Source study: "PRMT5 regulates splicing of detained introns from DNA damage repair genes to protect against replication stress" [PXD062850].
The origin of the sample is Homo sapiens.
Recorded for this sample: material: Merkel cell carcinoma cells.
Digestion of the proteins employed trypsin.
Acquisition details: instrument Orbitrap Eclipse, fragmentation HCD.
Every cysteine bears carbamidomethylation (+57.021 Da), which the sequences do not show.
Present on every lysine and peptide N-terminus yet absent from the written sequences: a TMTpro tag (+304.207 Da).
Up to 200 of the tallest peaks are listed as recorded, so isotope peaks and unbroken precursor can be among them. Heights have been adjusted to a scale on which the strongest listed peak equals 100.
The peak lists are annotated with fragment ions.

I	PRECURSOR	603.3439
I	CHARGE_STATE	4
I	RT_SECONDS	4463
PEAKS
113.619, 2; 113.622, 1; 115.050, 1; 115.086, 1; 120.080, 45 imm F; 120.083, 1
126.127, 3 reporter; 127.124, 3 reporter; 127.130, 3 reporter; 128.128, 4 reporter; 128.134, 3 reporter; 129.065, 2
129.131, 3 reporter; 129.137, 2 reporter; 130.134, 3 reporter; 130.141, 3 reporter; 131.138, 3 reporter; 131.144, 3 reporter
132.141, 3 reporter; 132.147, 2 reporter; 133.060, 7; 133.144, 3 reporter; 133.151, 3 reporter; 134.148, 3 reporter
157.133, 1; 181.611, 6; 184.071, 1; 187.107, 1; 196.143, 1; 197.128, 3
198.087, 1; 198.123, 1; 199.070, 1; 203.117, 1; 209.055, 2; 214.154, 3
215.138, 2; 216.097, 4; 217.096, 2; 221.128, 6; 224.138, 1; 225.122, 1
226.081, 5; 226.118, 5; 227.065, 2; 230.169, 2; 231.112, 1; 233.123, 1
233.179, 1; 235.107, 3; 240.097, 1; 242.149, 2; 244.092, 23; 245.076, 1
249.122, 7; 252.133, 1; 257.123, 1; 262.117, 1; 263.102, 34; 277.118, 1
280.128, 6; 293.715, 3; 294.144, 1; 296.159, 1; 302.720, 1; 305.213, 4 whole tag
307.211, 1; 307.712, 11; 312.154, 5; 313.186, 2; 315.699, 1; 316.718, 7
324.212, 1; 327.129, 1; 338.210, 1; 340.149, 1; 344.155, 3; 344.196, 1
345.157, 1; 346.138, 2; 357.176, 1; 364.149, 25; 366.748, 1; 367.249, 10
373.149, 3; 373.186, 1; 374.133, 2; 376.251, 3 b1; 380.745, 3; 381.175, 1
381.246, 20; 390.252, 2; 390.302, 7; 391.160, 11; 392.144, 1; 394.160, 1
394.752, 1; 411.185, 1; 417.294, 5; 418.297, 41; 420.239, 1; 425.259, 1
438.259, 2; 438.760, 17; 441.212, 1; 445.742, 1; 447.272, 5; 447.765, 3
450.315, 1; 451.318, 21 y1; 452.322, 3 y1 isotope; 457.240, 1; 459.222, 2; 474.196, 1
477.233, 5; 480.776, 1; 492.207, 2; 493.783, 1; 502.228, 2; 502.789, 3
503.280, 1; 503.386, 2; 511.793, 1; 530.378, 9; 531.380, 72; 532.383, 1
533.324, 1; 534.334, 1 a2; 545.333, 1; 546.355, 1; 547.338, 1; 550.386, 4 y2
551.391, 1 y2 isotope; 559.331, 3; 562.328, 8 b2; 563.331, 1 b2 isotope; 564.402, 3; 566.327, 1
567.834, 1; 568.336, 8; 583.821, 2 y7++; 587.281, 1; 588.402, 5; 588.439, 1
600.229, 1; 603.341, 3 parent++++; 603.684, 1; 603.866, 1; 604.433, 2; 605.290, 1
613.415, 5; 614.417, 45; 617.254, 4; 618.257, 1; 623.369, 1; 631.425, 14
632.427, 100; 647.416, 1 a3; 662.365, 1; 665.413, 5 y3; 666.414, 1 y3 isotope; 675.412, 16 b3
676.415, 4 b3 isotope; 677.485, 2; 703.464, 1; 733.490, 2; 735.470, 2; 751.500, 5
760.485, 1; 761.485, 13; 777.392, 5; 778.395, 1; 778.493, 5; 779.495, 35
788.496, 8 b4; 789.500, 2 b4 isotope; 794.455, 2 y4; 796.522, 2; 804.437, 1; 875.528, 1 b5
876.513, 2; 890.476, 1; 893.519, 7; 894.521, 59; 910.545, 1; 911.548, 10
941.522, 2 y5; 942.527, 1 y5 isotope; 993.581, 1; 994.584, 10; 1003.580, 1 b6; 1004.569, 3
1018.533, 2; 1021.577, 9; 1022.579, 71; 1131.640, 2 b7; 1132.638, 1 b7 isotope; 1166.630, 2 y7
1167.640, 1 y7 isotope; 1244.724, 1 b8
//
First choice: AWLISQQIPQFEDVK 90%
Modified residues: only the fixed ones
Elemental formula: C100[13C]14H178N22[15N]4O30
Monoisotopic mass: 2409.3553 Da
Error: -3.7 ppm
Share of listed intensity explained: 18%
Source protein: MAU2 chromatid cohesion factor homolog (MAU2, Q9Y6X3)
Location: 92-106
Precursor neutral mass: 2409.346 Da
Residues whose order the peaks leave open: P9-Q10